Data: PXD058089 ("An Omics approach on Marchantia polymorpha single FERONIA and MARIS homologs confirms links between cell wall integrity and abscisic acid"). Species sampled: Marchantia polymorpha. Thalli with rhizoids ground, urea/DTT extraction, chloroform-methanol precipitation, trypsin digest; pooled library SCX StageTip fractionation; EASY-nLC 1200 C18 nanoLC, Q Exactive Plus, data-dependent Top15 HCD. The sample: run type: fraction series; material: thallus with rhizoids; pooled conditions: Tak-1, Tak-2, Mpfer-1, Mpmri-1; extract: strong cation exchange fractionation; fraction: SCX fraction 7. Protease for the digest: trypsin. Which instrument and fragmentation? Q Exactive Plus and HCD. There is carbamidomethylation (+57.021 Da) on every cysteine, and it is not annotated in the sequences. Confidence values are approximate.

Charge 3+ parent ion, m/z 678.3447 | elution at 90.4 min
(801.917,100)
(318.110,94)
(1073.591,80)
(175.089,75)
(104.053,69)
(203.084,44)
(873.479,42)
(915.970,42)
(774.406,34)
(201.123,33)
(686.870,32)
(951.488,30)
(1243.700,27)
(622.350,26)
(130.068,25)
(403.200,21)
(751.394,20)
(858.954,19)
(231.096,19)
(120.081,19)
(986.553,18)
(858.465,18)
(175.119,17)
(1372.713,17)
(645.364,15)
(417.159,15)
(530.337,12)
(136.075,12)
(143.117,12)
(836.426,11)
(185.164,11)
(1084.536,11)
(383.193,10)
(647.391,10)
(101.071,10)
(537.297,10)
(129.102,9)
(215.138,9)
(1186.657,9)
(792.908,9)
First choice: MADITEEGISLVEDLNKR
Posterior probability: 99%
Alternative assignments: none close
Mods: none
Precursor mass error: -1.2 ppm
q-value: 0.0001
Peak labels: 175.119 [y1] | 530.337 [y4] | 645.364 [y5] | 774.406 [y6] | 873.479 [y7] | 986.553 [y8] | 1073.591 [y9] | 537.297 [y9^2+] | 1186.657 [y10] | 1243.700 [y11] | 622.350 [y11^2+] | 686.870 [y12^2+] | 751.394 [y13^2+] | 801.917 [y14^2+] | 858.465 [y15^2+] | 915.970 [y16^2+] | 951.488 [y17^2+] | 203.084 [b2] | 318.110 [b3] | 792.908 [y14-H2O^2+] | 175.089 [a2] | 201.123 [internal IS] | 215.138 [internal IT] | 231.096 [internal TE] | 417.159 [internal TEEG] | 104.053 [imm. M]